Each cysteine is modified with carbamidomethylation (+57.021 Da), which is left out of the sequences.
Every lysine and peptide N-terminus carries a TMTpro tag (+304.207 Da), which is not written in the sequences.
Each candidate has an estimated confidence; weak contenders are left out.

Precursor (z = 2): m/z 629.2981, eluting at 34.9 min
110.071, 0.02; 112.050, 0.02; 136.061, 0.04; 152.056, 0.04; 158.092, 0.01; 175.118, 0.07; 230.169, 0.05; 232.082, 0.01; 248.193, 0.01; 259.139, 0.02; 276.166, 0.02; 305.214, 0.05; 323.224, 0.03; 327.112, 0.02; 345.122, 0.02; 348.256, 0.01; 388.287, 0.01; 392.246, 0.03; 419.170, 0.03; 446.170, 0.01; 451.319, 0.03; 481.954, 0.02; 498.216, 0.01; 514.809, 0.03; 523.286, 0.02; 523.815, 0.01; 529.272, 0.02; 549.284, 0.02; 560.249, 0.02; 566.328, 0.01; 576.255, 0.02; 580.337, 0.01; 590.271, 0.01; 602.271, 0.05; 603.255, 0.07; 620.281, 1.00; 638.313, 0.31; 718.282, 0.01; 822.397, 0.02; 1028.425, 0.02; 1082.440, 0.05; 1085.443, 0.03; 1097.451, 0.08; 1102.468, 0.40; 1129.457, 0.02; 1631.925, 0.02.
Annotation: {"620.281": "y5", "638.313": "b3", "603.255": "y5-NH3", "175.118": "y1", "602.271": "y5-H2O", "305.214": "cleaved tag", "392.246": "b1", "419.170": "y3-NH3", "276.166": "y2", "523.286": "b2", "822.397": "b5", "327.112": "int. PSC-H2O", "345.122": "int. PSC", "259.139": "y2-NH3", "158.092": "y1-NH3", "718.282": "y6-NH3", "446.170": "int. PSCT"}
Rank 1: SMDPSCTR
Posterior probability: 99%
Molecular formula: C43[13C]7H85N13[15N]2O18S2; Calculated mass: 1256.5814 Da; Error: +0.2 ppm; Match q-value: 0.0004; Source protein: Myeloid-associated differentiation marker (Myadm, O35682); Protein positions: 268-275; Species: Mus musculus

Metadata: Sample origin: Mus musculus. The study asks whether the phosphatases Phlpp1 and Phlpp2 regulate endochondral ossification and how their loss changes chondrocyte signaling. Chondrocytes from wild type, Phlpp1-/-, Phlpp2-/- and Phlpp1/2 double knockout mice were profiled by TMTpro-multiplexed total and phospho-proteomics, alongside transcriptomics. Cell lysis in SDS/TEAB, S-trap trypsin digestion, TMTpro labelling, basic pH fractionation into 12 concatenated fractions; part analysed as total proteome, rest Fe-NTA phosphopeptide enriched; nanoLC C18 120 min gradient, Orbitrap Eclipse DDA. Sample details: material: chondrocytes; extract: phosphopeptide enriched (Fe-NTA); fraction: 07. Proteins were subjected to digestion with trypsin.